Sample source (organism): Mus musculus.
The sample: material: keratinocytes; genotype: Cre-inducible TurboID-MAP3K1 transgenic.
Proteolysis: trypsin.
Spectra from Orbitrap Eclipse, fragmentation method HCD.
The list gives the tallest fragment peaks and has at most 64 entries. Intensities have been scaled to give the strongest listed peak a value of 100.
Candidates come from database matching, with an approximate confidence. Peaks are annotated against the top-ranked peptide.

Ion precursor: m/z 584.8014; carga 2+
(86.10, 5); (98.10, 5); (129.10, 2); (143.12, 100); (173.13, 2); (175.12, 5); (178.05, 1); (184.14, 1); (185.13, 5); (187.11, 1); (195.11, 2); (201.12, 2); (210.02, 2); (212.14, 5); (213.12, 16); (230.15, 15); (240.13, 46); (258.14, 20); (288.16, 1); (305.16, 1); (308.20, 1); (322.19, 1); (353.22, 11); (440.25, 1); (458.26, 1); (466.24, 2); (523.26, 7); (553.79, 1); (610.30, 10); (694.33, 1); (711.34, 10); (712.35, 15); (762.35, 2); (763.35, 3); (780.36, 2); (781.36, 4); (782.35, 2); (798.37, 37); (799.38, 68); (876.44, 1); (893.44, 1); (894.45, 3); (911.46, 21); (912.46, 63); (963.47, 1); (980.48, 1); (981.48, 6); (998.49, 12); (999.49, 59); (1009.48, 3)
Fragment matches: 175.12 [y1+]; 322.19 [y2+]; 466.24 [y4+]; 523.26 [y5+]; 610.30 [y6+]; 711.34 [y7+]; 798.37 [y8+]; 911.46 [y9+]; 998.49 [y10+]; 258.14 [b2+]; 458.26 [b4+]; 305.16 [y2-NH3+]; 780.36 [y8-H2O+]; 893.44 [y9-H2O+]; 980.48 [y10-H2O+]; 240.13 [b2-H2O+]; 353.22 [b3-H2O+]; 440.25 [b4-H2O+]; 143.12 [a1+]; 230.15 [a2+]; 173.13 [int(SI-CO)]; 201.12 [int(SI)]; 288.16 [int(SIS)]; 86.10 [L/I immonium]
Suggested sequence: [+57.0215]-ISISTSGGSFR (0.85)
Mods: carbamidomethylation on the N-terminus | Calculated mass: 1167.5884 Da | Intensity explained: 54% | Cleavages seen: 9 of 10 | Protein match: Keratin, type II cytoskeletal 5 (KRT5, P13647) | Species: Homo sapiens | Precursor neutral mass: 1167.588 Da | Order not fixed by the main ion series: G8-S9